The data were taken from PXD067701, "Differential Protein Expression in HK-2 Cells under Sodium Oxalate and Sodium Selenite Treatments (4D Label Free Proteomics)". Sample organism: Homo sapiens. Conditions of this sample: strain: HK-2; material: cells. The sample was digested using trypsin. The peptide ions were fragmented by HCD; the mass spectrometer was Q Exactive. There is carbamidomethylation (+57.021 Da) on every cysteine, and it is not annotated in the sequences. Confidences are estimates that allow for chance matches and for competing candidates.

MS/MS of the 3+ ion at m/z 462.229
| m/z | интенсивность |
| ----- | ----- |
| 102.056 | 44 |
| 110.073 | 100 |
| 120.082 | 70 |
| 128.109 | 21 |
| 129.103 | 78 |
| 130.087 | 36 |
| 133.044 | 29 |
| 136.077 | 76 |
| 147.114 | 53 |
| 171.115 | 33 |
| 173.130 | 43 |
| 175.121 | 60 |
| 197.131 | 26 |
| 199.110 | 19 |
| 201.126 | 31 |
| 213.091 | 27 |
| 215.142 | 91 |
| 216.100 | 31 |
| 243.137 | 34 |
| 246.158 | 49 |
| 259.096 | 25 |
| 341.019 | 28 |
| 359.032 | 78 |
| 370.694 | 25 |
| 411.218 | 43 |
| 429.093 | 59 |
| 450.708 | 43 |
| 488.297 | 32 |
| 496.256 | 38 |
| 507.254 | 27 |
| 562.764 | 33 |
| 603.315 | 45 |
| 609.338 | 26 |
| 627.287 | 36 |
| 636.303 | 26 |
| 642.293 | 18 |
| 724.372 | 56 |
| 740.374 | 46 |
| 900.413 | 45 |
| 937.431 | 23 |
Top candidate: LEEICHDLEAR (confident, 99%)
Share of listed intensity explained: 43%; Bonds covered: 8 of 10; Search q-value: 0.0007; Protein match: Myosin-9 (MYH9, P35579); Residues: 913-923; Taxon: Homo sapiens; Precursor neutral mass: 1383.665 Da
Ion assignments:
  102.06 immonium E
  110.07 immonium H
  133.04 immonium C(cam)
  175.12 y(1)
  215.14 a(2)
  243.14 b(2)
  246.16 y(2)
  370.69 y(6) 2+
  450.71 y(7) 2+
  507.25 y(8) 2+
  562.76 y(9)-H2O 2+
  603.32 y(5)
  627.29 b(5)-H2O
  636.30 y(10) 2+
  740.37 y(6)
  900.41 y(7)